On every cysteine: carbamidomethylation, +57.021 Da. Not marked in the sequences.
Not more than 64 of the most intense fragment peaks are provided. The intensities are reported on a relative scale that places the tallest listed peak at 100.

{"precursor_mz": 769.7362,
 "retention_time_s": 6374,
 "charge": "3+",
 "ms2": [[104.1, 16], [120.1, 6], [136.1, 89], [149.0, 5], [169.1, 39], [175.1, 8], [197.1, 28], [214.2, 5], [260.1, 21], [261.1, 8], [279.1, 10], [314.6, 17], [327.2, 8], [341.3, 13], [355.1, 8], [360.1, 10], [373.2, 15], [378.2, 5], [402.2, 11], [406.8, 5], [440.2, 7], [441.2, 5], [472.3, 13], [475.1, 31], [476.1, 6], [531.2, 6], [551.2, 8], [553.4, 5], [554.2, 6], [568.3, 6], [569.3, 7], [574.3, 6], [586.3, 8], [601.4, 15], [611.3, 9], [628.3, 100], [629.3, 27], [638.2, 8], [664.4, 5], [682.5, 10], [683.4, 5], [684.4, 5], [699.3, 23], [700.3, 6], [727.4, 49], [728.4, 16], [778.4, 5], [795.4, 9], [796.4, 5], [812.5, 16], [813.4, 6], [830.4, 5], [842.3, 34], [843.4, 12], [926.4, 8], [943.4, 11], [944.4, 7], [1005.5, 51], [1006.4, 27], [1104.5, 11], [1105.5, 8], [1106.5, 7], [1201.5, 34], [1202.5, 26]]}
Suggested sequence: MQLVNLLMYPVYDVPEQVR
Posterior probability: 99%
Formula: C105H167N25O29S2; Calculated monoisotopic mass: 2306.1803 Da; Intensity explained: 73%; Residues whose order the peaks leave open: M1-Q2, Q17-V18
Assigned peaks:
* 104.1 = Imm-M
* 136.1 = Imm-Y
* 175.1 = y1
* 260.1 = b2
* 314.6 = y5(2+)
* 355.1 = b3-H2O
* 373.2 = b3
* 402.2 = y3
* 472.3 = b4
* 531.2 = y4
* 568.3 = b5-H2O
* 569.3 = b5-NH3
* 586.3 = b5
* 601.4 = y10(2+)
* 611.3 = y5-NH3
* 628.3 = y5
* 629.3 = y5 M+1
* 699.3 = b6
* 700.3 = b6 M+1
* 727.4 = y6
* 728.4 = y6 M+1
* 795.4 = b7-NH3
* 796.4 = b7-NH3 M+1
* 812.5 = b7
* 813.4 = b7 M+1
* 842.3 = y7
* 843.4 = y7 M+1
* 926.4 = b8-NH3
* 943.4 = b8
* 1005.5 = y8
* 1006.4 = y8 M+1
* 1104.5 = y9
* 1105.5 = y9 M+1
* 1201.5 = y10
* 1202.5 = y10 M+1

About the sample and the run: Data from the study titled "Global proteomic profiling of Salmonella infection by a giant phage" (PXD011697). Species sampled: Salmonella phage SPN3US. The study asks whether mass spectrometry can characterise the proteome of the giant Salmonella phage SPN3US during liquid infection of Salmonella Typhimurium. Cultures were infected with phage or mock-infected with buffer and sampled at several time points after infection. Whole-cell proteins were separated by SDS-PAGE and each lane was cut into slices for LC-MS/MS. Experimental condition: material: cells; medium: M9CA medium with glucose. The digest was prepared with trypsin. Acquisition was done on Orbitrap Fusion Lumos. Fragment tolerance: 0.5 m/z.